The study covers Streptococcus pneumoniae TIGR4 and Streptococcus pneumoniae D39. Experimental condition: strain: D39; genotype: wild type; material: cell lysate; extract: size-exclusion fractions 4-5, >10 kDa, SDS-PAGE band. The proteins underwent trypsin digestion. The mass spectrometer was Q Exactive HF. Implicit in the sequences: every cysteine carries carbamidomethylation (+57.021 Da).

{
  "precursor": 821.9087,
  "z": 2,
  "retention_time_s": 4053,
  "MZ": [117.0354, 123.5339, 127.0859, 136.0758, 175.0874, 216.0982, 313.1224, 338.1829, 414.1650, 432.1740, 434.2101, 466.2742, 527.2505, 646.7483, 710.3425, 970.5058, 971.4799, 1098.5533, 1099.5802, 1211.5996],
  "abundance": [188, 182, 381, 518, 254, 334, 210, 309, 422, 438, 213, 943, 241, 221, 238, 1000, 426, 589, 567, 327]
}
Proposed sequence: DTNTLQFIEDYRK
Reliability: 0.90
Formula: C72H111N19O25; Precursor error: +1.8 ppm; Explained intensity: 59%; Order taken from the database: D1-T4, F7-I8, E9-D10, Y11-K13
Fragment annotation: immonium Y (136.0758), int. TN (216.0982), b4-H2O (414.1650), b4 (432.1740), y3 (466.2742), b5-H2O (527.2505), y5 (710.3425), y7 (970.5058), y8 (1098.5533)